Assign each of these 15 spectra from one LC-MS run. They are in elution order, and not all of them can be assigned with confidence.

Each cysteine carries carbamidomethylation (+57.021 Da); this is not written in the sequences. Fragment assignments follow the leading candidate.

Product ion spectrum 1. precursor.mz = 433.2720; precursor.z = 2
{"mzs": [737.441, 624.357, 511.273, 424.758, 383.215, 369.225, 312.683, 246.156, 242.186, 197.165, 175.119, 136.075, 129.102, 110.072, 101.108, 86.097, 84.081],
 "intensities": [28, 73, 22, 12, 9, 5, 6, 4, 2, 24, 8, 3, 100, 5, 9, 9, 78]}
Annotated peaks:
175.119: y(1) +R
246.156: y(2) +A
383.215: y(3) +H
511.273: y(4) +Q
624.357: y(5) +I
312.683: y(5)^2+
737.441: y(6) +I
369.225: y(6)^2+
242.186: b(2) +KI
101.108: a(1)
424.758: parent-17^2+
84.081: imm(K-17)
86.097: imm(L/I)
110.072: imm(H)
ID: KIIQHAR
Match confidence: almost certain, 99%

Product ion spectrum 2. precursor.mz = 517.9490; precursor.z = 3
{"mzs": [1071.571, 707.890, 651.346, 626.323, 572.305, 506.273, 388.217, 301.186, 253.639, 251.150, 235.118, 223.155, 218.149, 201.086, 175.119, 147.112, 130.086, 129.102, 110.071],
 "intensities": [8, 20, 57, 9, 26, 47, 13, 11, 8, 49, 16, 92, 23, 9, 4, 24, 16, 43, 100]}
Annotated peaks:
147.112: y(1) +K
301.186: y(3) +PG
388.217: y(4) +S
1071.571: y(10)
651.346: y(12)^2+ +MV
707.890: y(13)^2+ +I
251.150: b(2) +HI
626.323: b(11)^2+
129.102: y(1)-18
130.086: y(1)-17
223.155: a(2)
110.071: imm(H)
ID: HIMVGIIREDSPGK
Match confidence: highly likely, 90%

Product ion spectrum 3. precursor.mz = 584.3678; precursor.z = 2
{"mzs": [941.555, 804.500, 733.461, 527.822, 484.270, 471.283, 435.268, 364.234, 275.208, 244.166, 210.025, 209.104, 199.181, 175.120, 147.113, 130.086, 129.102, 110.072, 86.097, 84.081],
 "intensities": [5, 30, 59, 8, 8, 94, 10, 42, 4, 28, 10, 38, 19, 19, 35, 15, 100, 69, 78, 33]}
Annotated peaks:
147.113: y(1) +K
275.208: y(2) +K
733.461: y(6)
804.500: y(7) +A
941.555: y(8) +H
471.283: y(8)^2+
527.822: y(9)^2+ +L
364.234: b(3) +LLH
435.268: b(4) +A
129.102: y(1)-18
130.086: y(1)-17
199.181: a(2)
209.104: internal HA
84.081: imm(K-17)
86.097: imm(L/I)
110.072: imm(H)
ID: LLHAPFTLKK
Match confidence: almost certain, 99%

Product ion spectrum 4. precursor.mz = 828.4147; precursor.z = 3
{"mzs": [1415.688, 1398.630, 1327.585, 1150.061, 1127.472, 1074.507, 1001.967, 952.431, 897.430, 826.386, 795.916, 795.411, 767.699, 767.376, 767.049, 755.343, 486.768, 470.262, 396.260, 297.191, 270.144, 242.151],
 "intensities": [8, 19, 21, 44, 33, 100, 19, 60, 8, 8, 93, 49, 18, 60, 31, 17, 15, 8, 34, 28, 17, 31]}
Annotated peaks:
755.343: y(7)
826.386: y(8) +A
897.430: y(9) +A
1127.472: y(11) +DD
1327.585: y(13) +SL
1398.630: y(14) +A
952.431: y(19)^2+
1001.967: y(20)^2+ +V
1150.061: y(23)^2+ +PAK
297.191: internal PAK
396.260: internal PAKV
ID: ALPAKVPAEHAASLDDAATAMGGYR
Match confidence: highly likely, 90%

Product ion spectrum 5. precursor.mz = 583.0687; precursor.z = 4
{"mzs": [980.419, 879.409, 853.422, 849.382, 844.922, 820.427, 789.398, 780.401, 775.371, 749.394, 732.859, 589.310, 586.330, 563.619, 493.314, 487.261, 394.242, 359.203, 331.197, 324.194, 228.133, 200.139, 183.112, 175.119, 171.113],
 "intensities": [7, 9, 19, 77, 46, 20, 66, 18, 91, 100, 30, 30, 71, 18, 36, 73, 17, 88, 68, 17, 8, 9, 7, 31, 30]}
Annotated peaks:
331.197: y(3) +PSK
732.859: y(12)^2+
789.398: y(13)^2+ +I
853.422: y(14)^2+ +Q
228.133: b(2) +QV
780.401: y(13)-18^2+
844.922: y(14)-17^2+
324.194: b(3)-17
394.242: b(4)-18
493.314: b(5)-18
200.139: a(2)
ID: QVLAVIQIEDEHERQPLPSK
Match confidence: highly likely, 90%

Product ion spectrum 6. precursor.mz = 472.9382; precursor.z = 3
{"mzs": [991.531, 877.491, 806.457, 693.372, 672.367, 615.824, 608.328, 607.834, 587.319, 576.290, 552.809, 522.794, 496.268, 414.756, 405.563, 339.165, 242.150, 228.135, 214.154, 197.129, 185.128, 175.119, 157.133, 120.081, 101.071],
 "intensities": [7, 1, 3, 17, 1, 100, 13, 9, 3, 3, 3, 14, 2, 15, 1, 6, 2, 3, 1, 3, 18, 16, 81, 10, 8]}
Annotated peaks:
175.119: y(1) +R
693.372: y(5)
806.457: y(6) +I
877.491: y(7) +A
991.531: y(8) +N
496.268: y(8)^2+
552.809: y(9)^2+ +L
185.128: b(2) +AL
607.834: y(10)-18^2+
608.328: y(10)-17^2+
157.133: a(2)
214.154: internal LQ-28
228.135: internal LN
242.150: internal LQ
101.071: imm(Q)
120.081: imm(F)
ID: ALQLNAINEFKR
Match confidence: almost certain, 99%

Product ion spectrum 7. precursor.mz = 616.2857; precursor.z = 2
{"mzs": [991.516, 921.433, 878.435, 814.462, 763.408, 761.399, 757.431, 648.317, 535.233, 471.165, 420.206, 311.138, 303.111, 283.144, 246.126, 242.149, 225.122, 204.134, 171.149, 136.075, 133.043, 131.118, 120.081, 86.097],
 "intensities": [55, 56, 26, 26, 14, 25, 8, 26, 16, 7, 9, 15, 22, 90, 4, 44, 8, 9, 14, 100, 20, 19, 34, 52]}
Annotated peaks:
204.134: y(2) +GK
420.206: y(4) +SE
535.233: y(5) +D
648.317: y(6) +L
761.399: y(7) +L
921.433: y(8) +C
311.138: b(2) +YF
471.165: b(3) +C
283.144: a(2)
86.097: imm(L/I)
120.081: imm(F)
133.043: imm(C(cam))
136.075: imm(Y)
ID: YFCLLDSEGK
Match confidence: almost certain, 99%

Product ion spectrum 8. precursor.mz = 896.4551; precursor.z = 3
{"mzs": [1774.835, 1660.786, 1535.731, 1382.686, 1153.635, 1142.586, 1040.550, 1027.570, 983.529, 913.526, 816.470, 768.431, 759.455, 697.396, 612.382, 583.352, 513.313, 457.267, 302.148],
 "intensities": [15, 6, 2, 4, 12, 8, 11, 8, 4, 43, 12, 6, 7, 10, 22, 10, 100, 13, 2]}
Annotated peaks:
513.313: y(4)
612.382: y(5) +V
759.455: y(6) +F
816.470: y(7) +G
913.526: y(8) +P
457.267: y(8)^2+
1027.570: y(9) +N
1142.586: y(10) +D
583.352: b(5)
697.396: b(6) +N
768.431: b(7) +A
983.529: b(9) +QS
1040.550: b(10) +G
1153.635: b(11) +I
1382.686: b(13) +ND
1660.786: b(15) +YD
1774.835: b(16) +N
302.148: internal PGF
ID: RAELLNAQSGINDYDNPGFVPLQR
Match confidence: almost certain, 99%

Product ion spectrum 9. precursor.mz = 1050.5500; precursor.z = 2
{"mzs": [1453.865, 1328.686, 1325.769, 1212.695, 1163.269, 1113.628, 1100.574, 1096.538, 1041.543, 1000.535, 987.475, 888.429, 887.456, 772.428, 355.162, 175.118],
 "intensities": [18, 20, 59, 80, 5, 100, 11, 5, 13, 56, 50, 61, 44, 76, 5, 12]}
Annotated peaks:
175.118: y(1) +R
772.428: y(7)
887.456: y(8) +D
1000.535: y(9) +L
1113.628: y(10) +L
1212.695: y(11) +V
1325.769: y(12) +L
1453.865: y(13) +K
888.429: b(8)
987.475: b(9) +V
1100.574: b(10) +L
1328.686: b(12) +LD
1041.543: parent-18^2+
ID: MAEEGEKLVLLDGQEVALR
Match confidence: highly likely, 90%

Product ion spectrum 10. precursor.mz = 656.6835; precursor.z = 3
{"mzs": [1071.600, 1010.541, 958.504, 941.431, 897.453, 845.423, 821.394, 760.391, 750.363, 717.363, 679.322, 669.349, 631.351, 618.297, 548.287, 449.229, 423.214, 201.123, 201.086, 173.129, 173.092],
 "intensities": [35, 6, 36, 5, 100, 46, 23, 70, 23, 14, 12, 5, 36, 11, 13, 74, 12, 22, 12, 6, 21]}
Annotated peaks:
631.351: y(5)
760.391: y(6) +E
897.453: y(7) +H
449.229: y(7)^2+
1010.541: y(8) +I
618.297: b(6)
717.363: b(7) +V
845.423: b(8) +Q
423.214: b(8)^2+
958.504: b(9) +L
1071.600: b(10) +I
669.349: b(12)^2+ +HE
173.092: internal EA-28
201.086: internal EA
ID: GRFGEAVQLIHELNQTR
Match confidence: highly likely, 90%

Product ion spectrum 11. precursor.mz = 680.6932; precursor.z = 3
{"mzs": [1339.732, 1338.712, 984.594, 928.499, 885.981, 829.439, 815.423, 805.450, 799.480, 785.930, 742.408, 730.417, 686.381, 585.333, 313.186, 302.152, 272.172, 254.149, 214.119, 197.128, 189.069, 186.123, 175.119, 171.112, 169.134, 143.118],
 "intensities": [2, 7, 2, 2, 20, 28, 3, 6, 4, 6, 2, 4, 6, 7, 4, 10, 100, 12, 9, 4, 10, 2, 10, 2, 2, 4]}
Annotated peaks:
175.119: y(1) +R
272.172: y(2) +P
815.423: y(7)
928.499: y(8) +L
805.450: y(14)^2+
189.069: b(2) +MG
302.152: b(3) +I
143.118: internal GI-28
169.134: internal PV-28
171.112: internal GI
197.128: internal PV
ID: MGIEPVIDEKLSVEIDPR
Match confidence: highly likely, 90%

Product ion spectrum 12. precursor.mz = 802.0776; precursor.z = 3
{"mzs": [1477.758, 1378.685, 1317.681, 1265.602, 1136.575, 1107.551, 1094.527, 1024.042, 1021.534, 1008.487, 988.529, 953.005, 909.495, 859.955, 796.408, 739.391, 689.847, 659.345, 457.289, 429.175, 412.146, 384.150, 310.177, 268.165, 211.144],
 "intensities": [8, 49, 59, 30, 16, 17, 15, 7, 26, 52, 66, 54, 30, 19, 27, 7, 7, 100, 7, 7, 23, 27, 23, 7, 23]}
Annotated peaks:
1021.534: y(9)
1136.575: y(10) +D
1265.602: y(11) +E
1378.685: y(12) +L
689.847: y(12)^2+
1477.758: y(13) +V
739.391: y(13)^2+
859.955: y(15)^2+ +QL
909.495: y(16)^2+ +V
953.005: y(17)^2+ +S
988.529: y(18)^2+ +A
1024.042: y(19)^2+ +A
429.175: b(5)
412.146: b(5)-17
796.408: parent-17^3+
ID: AGDNAASVQLVLEDGSLFKQEGR
Match confidence: highly likely, 90%

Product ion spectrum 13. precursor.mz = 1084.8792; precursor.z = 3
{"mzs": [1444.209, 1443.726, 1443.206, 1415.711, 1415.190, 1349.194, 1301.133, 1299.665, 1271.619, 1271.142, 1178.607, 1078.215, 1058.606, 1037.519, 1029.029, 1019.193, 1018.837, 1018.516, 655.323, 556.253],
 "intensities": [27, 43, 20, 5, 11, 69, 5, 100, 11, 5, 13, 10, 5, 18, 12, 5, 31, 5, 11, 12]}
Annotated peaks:
1029.029: y(18)^2+
1178.607: y(21)^2+ +AID
1271.142: y(23)^2+ +GQ
1299.665: y(24)^2+ +G
1349.194: y(25)^2+ +V
1443.206: y(27)^2+ +GM
1018.516: y(29)^3+ +PA
1037.519: y(30)^3+ +G
556.253: b(7)
655.323: b(8) +V
ID: AAGPAGMVGGQAIDLGSVGQKLDQQALEFMHR
Match confidence: about even, 60%

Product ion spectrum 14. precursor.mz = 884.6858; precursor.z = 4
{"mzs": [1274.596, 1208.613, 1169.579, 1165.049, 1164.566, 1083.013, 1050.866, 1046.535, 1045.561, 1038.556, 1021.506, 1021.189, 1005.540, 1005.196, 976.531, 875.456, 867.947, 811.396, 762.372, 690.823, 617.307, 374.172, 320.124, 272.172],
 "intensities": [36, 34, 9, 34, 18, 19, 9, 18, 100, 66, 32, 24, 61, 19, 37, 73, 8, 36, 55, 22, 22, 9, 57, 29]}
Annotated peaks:
762.372: y(7)
875.456: y(8) +L
1045.561: y(10) +GI
1208.613: y(11) +Y
690.823: b(13)^2+
811.396: b(15)^2+ +LQ
867.947: b(16)^2+ +L
1083.013: b(20)^2+
1164.566: b(21)^2+ +Y
1274.596: b(23)^2+ +YG
1169.579: y(21)-18^2+
617.307: b(12)-18^2+
ID: TGRDAKDHEVAAELQLSLDDYYGILNDTLGSR
Match confidence: highly likely, 90%

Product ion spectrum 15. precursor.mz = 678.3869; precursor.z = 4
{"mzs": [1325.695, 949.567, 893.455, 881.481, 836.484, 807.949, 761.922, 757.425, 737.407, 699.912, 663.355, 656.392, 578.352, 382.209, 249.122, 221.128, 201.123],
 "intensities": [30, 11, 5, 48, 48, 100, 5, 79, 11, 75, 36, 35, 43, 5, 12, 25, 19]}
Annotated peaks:
578.352: y(10)^2+
656.392: y(12)^2+ +GV
699.912: y(13)^2+ +S
757.425: y(14)^2+ +D
807.949: y(15)^2+ +T
881.481: y(16)^2+ +F
382.209: b(4)
836.484: b(8)
949.567: b(9) +I
221.128: internal FT-28
249.122: internal FT
ID: VPNAVLLEIFTDSGVGTLITNRKPR
Match confidence: highly likely, 90%

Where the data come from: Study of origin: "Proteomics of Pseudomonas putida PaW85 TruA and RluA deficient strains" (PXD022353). Species sampled: Pseudomonas putida KT2440. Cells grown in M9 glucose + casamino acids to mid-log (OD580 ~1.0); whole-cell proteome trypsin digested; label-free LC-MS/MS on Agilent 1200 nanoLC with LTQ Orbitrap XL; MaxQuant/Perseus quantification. Sample details: strain: PaW85 (KT2440 isogenic); material: whole cells; genotype: rluA deletion; medium: M9 glucose + casamino acids; time: mid-log phase. The peptides come from proteins digested with trypsin. Instrument | LTQ Orbitrap XL.